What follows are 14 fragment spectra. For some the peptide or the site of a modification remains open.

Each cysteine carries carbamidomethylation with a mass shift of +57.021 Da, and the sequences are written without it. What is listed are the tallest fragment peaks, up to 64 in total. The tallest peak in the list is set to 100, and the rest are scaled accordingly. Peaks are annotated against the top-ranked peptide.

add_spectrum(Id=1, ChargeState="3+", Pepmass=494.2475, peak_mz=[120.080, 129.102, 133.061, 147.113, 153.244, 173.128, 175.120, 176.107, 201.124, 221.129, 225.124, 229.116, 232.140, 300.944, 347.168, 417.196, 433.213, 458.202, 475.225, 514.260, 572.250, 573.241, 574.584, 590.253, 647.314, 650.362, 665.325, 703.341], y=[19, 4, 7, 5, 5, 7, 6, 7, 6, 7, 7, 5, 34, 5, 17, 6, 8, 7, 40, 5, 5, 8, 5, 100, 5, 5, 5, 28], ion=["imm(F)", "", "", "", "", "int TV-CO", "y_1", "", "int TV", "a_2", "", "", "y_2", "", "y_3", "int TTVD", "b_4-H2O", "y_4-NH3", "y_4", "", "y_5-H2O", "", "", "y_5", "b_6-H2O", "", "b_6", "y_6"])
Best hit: FTTTVDLLDQN[+0.9840]GR
Probability: 99%
Monoisotopic mass: 1479.7205 Da
Cleavages seen: 7 of 12
Organism: Trichoplusia ni
Neutral mass: 1479.721 Da

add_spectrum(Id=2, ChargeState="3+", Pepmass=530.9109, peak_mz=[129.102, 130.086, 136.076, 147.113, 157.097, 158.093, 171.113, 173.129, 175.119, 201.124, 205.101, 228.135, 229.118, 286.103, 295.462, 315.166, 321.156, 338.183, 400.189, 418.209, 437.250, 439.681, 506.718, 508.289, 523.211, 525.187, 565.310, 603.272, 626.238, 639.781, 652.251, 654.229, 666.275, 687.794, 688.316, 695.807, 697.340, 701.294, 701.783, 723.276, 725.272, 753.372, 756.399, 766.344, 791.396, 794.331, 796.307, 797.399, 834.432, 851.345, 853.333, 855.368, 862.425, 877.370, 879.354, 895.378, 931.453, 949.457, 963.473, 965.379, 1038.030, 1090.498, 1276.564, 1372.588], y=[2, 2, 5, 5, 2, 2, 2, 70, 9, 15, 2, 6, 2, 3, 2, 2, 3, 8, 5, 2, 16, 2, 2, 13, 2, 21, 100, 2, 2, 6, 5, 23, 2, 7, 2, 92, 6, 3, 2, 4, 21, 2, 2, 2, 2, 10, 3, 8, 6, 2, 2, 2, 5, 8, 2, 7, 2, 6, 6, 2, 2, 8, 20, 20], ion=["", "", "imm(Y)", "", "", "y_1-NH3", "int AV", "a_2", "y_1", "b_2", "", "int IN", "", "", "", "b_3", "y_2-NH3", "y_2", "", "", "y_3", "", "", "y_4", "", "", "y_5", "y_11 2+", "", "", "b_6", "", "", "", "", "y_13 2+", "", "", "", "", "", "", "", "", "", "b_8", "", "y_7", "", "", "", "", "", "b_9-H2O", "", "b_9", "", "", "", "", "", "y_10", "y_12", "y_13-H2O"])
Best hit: SINADEAATMGAVYR with a sodium ion in place of a proton (+21.982 Da); the site is not settled
Probability: 90%
Neutral mass: 1589.711 Da

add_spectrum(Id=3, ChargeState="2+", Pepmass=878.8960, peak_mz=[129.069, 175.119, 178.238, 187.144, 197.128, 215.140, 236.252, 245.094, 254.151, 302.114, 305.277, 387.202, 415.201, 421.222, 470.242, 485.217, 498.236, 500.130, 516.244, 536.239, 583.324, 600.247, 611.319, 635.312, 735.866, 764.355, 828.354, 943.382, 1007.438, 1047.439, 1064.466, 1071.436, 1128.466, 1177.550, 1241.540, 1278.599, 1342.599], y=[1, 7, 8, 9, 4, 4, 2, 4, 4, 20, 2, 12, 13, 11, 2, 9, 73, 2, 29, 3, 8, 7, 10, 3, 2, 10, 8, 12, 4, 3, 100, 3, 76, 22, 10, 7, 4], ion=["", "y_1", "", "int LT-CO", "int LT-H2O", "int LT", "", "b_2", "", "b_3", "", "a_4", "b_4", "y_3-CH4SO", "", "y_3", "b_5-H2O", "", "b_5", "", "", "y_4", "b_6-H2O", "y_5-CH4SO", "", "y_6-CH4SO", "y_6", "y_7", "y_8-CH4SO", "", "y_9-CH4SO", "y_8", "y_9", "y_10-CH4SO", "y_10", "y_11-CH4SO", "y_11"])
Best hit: FN[-17.0265]GLTIGQDEVDYM[+15.9949]R
Probability: 70%
Other candidates: none of these (30%)
Neutral mass: 1755.777 Da

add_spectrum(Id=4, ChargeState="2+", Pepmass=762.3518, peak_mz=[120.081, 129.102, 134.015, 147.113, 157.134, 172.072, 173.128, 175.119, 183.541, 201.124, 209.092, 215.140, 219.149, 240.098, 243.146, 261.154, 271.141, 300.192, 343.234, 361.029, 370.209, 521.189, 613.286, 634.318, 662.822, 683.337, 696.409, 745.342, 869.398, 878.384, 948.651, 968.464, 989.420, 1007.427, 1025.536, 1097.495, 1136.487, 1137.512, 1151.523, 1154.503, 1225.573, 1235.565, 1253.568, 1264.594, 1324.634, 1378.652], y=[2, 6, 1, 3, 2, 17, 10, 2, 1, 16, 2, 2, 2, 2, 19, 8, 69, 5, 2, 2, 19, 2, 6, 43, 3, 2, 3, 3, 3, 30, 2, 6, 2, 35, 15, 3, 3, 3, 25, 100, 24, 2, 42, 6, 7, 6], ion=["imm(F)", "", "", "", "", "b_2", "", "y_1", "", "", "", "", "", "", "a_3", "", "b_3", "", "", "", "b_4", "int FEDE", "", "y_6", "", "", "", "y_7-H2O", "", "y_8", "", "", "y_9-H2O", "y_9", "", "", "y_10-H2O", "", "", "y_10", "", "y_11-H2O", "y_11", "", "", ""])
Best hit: [+43.0058]-GAVVFEDEPSSTSR
Probability: 85%
Other candidates: none of these (15%)
Monoisotopic mass: 1522.6900 Da
Cleavages seen: 7 of 13
Neutral mass: 1522.689 Da

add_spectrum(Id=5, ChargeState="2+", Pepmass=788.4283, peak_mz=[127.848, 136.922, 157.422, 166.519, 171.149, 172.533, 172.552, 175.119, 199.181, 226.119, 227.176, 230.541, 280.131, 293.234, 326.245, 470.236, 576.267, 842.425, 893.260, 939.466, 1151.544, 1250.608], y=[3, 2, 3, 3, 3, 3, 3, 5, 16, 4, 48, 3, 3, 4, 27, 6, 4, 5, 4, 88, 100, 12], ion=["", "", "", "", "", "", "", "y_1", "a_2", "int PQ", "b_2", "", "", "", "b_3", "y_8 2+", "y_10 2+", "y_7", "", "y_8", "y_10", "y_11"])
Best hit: LIVVPDPQAQQPN[+0.9840]R
Probability: 70%
Other candidates: LIVVPDPQAQ[+0.9840]QPNR (5%); LIVVPDPQ[+0.9840]AQQPNR (5%); none of these (20%)
The doubt is over which residue is modified.
Neutral mass: 1574.842 Da

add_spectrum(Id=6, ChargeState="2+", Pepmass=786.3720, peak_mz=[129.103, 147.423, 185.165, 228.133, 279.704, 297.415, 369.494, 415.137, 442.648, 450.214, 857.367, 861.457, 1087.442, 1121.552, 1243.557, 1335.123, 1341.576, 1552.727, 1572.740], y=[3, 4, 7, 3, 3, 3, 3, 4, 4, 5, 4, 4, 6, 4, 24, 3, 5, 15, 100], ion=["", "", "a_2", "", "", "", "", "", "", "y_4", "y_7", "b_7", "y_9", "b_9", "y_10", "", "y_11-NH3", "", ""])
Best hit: VLDRTEFMESMGR via the M+1 peak
Probability: 90%
Monoisotopic mass: 1569.7279 Da
Cleavages seen: 5 of 12
Organism: Trichoplusia ni
Neutral mass: 1570.729 Da (M+1 peak)

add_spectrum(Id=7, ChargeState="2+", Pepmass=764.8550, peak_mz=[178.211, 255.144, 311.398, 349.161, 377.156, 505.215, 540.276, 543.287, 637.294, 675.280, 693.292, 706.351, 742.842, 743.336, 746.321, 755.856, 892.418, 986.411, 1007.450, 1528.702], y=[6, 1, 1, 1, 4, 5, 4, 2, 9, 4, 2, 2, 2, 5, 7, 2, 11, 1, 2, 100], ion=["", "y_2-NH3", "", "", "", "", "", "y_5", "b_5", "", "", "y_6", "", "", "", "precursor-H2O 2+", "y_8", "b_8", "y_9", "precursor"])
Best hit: TTYRN[+0.9840]GEYPSSPR
Probability: 90%
Monoisotopic mass: 1527.6954 Da
Cleavages seen: 4 of 12
Organism: Trichoplusia ni
Neutral mass: 1527.695 Da

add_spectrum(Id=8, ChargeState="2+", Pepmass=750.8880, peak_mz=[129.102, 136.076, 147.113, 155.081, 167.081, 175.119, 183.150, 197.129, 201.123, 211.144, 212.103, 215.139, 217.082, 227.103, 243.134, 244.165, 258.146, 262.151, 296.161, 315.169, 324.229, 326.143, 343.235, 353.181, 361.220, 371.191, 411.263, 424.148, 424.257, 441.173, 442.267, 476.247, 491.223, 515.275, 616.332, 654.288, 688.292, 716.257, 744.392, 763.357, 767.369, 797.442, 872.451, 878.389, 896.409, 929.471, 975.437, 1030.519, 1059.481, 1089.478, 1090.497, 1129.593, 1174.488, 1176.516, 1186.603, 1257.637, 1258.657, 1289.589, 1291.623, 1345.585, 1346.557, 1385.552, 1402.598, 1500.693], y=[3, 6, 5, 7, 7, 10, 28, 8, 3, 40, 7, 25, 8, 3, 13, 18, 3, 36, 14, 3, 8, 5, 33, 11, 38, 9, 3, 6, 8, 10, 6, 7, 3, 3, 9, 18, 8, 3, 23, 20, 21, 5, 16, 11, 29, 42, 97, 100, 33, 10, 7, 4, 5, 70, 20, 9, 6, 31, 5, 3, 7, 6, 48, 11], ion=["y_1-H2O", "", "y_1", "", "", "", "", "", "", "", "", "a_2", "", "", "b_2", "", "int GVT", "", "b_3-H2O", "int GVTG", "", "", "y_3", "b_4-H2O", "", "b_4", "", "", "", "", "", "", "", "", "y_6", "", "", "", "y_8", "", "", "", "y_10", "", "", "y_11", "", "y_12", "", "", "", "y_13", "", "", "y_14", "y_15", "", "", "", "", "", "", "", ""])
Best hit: ELAGVTGGAGATGDPVK via the M+1 peak
Probability: 99%
Monoisotopic mass: 1498.7627 Da
Cleavages seen: 10 of 16
Organism: Trichoplusia ni
Neutral mass: 1499.761 Da (M+1 peak)

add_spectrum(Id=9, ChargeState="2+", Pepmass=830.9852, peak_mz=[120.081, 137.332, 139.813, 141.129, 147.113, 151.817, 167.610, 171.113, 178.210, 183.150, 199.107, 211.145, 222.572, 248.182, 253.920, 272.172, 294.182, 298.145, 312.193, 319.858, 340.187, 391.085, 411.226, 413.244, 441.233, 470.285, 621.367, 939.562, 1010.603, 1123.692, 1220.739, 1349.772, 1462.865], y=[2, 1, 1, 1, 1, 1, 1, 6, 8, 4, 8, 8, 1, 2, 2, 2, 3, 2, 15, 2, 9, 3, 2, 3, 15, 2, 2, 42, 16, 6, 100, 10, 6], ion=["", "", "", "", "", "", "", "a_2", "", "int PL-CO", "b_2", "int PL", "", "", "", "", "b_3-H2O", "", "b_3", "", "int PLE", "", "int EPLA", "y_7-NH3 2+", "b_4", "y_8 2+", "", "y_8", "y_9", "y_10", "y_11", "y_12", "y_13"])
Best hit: TPLEPLAPAELLLQR
Probability: 90%
Monoisotopic mass: 1659.9560 Da
Cleavages seen: 6 of 14
Organism: Trichoplusia ni
Neutral mass: 1659.956 Da

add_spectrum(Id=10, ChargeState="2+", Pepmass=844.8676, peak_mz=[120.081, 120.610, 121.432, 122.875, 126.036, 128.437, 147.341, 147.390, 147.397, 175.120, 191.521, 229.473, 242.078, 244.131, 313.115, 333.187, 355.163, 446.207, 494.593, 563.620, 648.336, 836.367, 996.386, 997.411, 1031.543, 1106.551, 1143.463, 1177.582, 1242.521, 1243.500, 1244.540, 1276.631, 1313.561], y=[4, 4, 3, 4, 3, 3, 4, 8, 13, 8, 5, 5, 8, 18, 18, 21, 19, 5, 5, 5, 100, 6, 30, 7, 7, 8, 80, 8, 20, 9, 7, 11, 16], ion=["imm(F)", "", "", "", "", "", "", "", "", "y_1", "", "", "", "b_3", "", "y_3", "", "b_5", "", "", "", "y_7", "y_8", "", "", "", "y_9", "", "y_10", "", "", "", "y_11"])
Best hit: VGSMAVFCCDLDSAR via the M+1 peak
Probability: 99%
Monoisotopic mass: 1686.7164 Da
Cleavages seen: 8 of 14
Organism: Trichoplusia ni
Neutral mass: 1687.721 Da (M+1 peak)

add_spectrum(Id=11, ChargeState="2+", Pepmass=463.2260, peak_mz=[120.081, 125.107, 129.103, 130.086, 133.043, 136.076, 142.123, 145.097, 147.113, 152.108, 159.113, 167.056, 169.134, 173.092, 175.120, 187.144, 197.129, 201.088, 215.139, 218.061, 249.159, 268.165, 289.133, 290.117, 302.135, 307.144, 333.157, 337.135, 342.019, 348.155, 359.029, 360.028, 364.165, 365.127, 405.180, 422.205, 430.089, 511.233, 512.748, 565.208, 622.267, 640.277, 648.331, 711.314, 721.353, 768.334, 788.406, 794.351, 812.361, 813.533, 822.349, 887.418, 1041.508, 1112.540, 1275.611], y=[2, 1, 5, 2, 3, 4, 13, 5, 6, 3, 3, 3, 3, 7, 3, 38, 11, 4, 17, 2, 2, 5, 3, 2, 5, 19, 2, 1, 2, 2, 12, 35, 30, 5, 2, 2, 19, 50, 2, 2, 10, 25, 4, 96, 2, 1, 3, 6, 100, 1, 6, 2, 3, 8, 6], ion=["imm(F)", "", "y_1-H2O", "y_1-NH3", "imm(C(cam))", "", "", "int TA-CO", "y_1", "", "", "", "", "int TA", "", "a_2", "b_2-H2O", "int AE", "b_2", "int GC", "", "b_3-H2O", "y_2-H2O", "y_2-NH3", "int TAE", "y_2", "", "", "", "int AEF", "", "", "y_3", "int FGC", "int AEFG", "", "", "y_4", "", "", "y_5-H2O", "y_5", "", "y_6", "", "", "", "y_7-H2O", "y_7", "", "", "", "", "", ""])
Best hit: ITAEFGCK
Probability: 99%
Monoisotopic mass: 924.4375 Da
Cleavages seen: 7 of 7
Organism: Trichoplusia ni
Neutral mass: 924.437 Da

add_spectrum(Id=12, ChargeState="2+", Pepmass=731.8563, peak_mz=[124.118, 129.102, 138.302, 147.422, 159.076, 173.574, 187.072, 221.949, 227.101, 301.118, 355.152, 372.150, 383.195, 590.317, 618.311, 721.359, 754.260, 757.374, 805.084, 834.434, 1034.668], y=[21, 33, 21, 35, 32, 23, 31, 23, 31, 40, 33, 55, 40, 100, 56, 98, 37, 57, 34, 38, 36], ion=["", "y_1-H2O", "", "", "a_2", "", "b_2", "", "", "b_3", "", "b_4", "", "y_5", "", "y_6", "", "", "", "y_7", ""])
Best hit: GENAQQIMSLNEK via the M+1 peak
Probability: 99%
Monoisotopic mass: 1460.6929 Da
Cleavages seen: 6 of 12
Neutral mass: 1461.698 Da (M+1 peak)

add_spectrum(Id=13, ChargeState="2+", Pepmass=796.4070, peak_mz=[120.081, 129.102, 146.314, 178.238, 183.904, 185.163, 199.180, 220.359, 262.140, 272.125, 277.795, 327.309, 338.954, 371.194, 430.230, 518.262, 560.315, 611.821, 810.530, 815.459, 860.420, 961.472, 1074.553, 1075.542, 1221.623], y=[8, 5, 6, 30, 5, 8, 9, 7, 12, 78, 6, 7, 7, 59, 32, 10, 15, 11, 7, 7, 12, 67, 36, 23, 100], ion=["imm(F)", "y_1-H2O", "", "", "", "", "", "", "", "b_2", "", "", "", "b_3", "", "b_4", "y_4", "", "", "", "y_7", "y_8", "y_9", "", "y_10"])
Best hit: [+43.0058]-DLVFITNADQREK
Probability: 75%
Other candidates: none of these (25%)
Neutral mass: 1590.799 Da

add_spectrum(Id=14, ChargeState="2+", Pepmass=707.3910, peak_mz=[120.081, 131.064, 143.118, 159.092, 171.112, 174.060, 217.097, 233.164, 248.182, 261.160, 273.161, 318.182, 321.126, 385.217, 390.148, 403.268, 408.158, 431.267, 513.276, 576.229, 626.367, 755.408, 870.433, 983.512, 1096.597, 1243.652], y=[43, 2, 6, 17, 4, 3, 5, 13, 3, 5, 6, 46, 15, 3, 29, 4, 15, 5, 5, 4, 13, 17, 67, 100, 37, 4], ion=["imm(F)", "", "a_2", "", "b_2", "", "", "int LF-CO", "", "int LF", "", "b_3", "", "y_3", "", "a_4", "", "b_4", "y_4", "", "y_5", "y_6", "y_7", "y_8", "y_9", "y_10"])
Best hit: GLFIIDELQN[-17.0265]LR
Probability: 65%
Other candidates: GLFIIDELQ[-17.0265]NLR (5%); none of these (30%)
The doubt is over which residue is modified.
Neutral mass: 1412.767 Da

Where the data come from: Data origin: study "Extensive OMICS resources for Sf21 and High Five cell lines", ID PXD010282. Species in the dataset: Spodoptera frugiperda and Trichoplusia ni. enzyme=trypsin. These are deconvoluted peaks, so an ion of higher charge, the precursor included, can appear at its 1+ m/z.